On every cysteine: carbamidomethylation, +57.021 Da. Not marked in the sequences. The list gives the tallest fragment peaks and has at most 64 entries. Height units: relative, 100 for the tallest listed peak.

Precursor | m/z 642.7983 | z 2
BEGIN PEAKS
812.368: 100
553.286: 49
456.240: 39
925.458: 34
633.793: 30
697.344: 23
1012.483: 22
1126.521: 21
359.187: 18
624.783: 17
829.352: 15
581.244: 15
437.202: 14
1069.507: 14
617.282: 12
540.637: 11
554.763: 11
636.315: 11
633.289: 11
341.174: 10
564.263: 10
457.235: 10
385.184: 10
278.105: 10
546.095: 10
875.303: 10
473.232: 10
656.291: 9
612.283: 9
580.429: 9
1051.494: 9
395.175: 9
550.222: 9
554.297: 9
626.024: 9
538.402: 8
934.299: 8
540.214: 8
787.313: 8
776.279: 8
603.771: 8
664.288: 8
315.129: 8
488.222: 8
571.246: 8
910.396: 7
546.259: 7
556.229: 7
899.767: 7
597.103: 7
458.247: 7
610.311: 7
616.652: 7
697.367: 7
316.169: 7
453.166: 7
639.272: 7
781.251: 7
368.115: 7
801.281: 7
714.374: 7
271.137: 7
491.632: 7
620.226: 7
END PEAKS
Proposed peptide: GTGGSIDSGPPPDK (very high)
PTMs: none; Formula: C53H85N15O22; Monoisotopic mass: 1283.5994 Da; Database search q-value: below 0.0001; Stretches of unproven order: G1-T2, P12-K14
Fragment annotation: y3 (359.187) | y4 (456.240) | y5 (553.286) | y6 (610.311) | y7 (697.344) | y8 (812.368) | y9 (925.458) | y10 (1012.483) | y11 (1069.507) | y12 (1126.521) | b6 (473.232) | b10 (829.352) | y3-H2O (341.174) | y11-H2O (1051.494) | y12-H2O^2 (554.763) | precursor-H2O^2 (633.793)

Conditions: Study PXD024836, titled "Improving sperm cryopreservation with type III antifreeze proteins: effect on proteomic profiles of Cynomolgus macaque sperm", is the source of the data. Sample conditions: organism: Macaca fascicularis; material: sperm. Enzyme: trypsin. Run on timsTOF Pro.